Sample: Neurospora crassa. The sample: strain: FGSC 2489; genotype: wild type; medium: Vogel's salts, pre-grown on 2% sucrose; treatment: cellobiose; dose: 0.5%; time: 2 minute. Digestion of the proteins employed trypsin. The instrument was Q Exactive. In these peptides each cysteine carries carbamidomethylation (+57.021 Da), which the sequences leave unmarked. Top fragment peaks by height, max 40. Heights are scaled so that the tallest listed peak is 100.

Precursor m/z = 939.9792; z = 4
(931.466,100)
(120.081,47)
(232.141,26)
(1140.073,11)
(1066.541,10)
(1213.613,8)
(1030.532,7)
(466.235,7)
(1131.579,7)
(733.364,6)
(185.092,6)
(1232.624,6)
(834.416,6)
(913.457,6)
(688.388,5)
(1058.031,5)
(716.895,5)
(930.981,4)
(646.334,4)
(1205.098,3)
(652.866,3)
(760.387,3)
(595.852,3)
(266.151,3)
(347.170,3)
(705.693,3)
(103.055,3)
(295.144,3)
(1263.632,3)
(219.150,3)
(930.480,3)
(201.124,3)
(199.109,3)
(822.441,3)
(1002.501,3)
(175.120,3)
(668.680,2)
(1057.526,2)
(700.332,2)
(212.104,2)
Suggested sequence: KHVRPGLLSMANAGPNTN(+0.98)GSQFFVTTVPTSWLDGR (confidence 90%)
Mods: deamidation on N18; Calculated mass: 3755.8842 Da; Precursor error: +0.9 ppm; Share of listed intensity explained: 94%; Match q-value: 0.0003; Protein: Peptidyl-prolyl cis-trans isomerase, mitochondrial (csr-1, P10255); Residues: 146-180; Taxon: Neurospora crassa; Neutral mass: 3755.888 Da
Fragment ions: 175.120 -> y1, 232.141 -> y2, 347.170 -> y3, 646.334 -> y5, 733.364 -> y6, 834.416 -> y7, 931.466 -> y8, 466.235 -> y8 2+, 1030.532 -> y9, 1131.579 -> y10, 1232.624 -> y11, 1057.526 -> y19 2+, 595.852 -> b11 2+, 652.866 -> b12 2+, 688.388 -> b13 2+, 716.895 -> b14 2+, 822.441 -> b16 2+, 930.480 -> b18 2+, 1002.501 -> b20 2+, 668.680 -> b20 3+, 1066.541 -> b21 2+, 1140.073 -> b22 2+, 760.387 -> b22 3+, 1213.613 -> b23 2+, 913.457 -> y8-H2O, 1058.031 -> b21-NH3 2+, 1205.098 -> b23-NH3 2+, 199.109 -> internal PT, 201.124 -> internal LS, 212.104 -> internal PN, 295.144 -> internal FF, 700.332 -> internal PTSWLD, 120.081 -> imm(F), 930.981 -> b18 2+ iso1